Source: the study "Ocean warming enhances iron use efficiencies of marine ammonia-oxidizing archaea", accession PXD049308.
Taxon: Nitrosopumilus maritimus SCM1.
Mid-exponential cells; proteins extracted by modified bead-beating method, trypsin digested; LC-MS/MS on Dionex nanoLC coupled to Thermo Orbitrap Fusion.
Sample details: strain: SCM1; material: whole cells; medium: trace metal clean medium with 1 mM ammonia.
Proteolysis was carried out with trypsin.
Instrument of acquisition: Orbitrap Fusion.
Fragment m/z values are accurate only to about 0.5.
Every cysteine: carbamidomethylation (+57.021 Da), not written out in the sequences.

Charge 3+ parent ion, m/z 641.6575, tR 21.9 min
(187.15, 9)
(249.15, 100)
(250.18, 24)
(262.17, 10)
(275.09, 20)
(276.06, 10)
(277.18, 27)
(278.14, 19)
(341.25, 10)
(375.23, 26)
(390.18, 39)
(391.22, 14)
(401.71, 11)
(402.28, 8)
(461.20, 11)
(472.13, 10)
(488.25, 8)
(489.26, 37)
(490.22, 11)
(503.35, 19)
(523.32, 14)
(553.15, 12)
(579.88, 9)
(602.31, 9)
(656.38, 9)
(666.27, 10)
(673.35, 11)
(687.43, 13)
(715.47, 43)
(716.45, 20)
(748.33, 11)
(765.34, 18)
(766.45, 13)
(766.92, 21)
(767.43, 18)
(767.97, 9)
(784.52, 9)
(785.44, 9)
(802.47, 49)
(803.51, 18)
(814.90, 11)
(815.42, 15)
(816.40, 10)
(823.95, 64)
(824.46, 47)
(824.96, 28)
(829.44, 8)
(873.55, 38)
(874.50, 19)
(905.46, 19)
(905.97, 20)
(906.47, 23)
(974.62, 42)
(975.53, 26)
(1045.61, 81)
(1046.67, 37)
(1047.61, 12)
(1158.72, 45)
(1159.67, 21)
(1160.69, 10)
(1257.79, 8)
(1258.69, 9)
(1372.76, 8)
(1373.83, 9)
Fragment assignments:
249.15: a2
262.17: y2
277.18: b2
375.23: y3
488.25: y9++
503.35: y4
523.32: y10++ or a4
579.88: y11++
666.27: b5
715.47: y6
716.45: y6 iso1
748.33: b6-NH3
765.34: b6
766.92: y14++
784.52: y7-H2O
802.47: y7
803.51: y7 iso1
823.95: y15++
873.55: y8
874.50: y8 iso1
905.46: y16++
974.62: y9
975.53: y9 iso1
1045.61: y10
1046.67: y10 iso1
1158.72: y11
1159.67: y11 iso1
1257.79: y12
1372.76: y13
1373.83: y13 iso1
Top candidate: LYNCDVIATASPDKLDK, 99%
Mods: only the fixed ones
Theoretical neutral mass: 1921.9455 Da
Error: +2.7 ppm
Explained intensity: 61%
Backbone bonds with an ion: 14 of 16
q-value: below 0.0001
Organism: Nitrosopumilus maritimus
Observed mass: 1921.951 Da
Order not shown by the fragments: P12-D13, D16-K17